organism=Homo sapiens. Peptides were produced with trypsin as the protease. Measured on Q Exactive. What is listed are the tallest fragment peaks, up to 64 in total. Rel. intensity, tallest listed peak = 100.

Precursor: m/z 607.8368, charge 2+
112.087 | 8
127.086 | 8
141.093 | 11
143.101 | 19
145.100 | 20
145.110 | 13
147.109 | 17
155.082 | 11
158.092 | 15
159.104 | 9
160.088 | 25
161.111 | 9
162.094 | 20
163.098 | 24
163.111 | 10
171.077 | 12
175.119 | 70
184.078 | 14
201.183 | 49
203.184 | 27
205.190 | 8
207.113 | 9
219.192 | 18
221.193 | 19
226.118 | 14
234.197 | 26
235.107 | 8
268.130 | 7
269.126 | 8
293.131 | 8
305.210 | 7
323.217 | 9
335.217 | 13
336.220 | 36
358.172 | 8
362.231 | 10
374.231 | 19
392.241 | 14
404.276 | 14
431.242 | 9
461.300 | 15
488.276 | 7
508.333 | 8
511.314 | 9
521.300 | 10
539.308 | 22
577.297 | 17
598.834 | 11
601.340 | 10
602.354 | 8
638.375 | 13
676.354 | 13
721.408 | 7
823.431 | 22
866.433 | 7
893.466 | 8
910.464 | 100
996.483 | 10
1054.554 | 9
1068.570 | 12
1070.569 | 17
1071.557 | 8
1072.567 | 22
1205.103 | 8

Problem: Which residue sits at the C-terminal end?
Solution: That is arginine (R).

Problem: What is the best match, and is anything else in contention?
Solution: (itraq8)-SFVTTAER
Match confidence: good

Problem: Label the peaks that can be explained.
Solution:
- y1, 175.119
- y5, 577.297
- y6, 676.354
- y7, 823.431
- b1, 392.241
- b2, 539.308
- b3, 638.375
- y1-NH3, 158.092
- y3-NH3, 358.172
- b2-H2O, 521.300
- b4-H2O, 721.408
- a2, 511.314
- parent-H2O^2, 598.834
- immonium R-NH3, 112.087
- intact tag, 305.210

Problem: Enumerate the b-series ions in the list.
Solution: b1, b2 and b3.

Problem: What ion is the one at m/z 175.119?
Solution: The ion at m/z 175.119 is y1, corresponding to the last residue (R), charge 1+.

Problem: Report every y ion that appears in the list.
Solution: y1, y5, y6 and y7.

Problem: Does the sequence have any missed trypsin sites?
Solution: The peptide contains none.